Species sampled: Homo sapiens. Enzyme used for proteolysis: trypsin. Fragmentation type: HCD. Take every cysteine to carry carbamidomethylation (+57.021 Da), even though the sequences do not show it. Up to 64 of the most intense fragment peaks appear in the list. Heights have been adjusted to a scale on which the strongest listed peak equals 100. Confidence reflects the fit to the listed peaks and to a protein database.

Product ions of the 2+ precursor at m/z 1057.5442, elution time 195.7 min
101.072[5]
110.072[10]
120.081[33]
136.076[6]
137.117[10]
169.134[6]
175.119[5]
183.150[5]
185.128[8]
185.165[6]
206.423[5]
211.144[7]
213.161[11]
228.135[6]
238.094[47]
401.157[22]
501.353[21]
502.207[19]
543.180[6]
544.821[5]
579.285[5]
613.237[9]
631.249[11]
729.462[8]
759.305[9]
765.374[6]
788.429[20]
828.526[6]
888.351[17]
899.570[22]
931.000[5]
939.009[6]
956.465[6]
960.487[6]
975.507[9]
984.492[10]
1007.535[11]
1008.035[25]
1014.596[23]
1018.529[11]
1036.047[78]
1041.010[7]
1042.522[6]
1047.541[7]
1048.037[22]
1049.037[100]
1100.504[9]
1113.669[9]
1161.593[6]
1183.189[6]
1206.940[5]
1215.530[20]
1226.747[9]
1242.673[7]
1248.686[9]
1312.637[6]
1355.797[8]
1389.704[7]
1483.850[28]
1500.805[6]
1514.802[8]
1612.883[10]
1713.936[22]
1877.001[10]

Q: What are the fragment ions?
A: 501.353 -> y4 | 729.462 -> y6 | 828.526 -> y7 | 899.570 -> y8 | 1014.596 -> y9 | 1113.669 -> y10 | 1226.747 -> y11 | 1355.797 -> y12 | 1483.850 -> y14 | 1612.883 -> y15 | 1713.936 -> y16 | 1877.001 -> y17 | 939.009 -> y17++ | 1007.535 -> y18++ | 238.094 -> b2 | 401.157 -> b3 | 502.207 -> b4 | 631.249 -> b5 | 759.305 -> b7 | 888.351 -> b8 | 1100.504 -> b10 | 1215.530 -> b11 | 984.492 -> b18++ | 613.237 -> b5-H2O | 1049.037 -> precursor-NH3++ | 185.165 -> internal LV-CO | 213.161 -> internal LV | 110.072 -> immonium H | 136.076 -> immonium Y | 1008.035 -> y18++ iso1

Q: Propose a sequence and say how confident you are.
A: (carb)-GHYTEGAELVDAVLDVVRK [0.99]

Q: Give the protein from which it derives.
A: Tubulin beta-4A chain (TUBB4A, P04350), residues 104 to 122; number of other genes with the same peptide: 1.

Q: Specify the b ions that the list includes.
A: b2, b3, b4, b5, b7, b8, b10, b11 and b18.

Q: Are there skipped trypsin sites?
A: Cleavage did not occur after R18; the total is 1.

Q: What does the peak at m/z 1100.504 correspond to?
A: At m/z 1100.504 the ion is b10, which denotes the first 10 residues (GHYTEGAELV), charge 1+.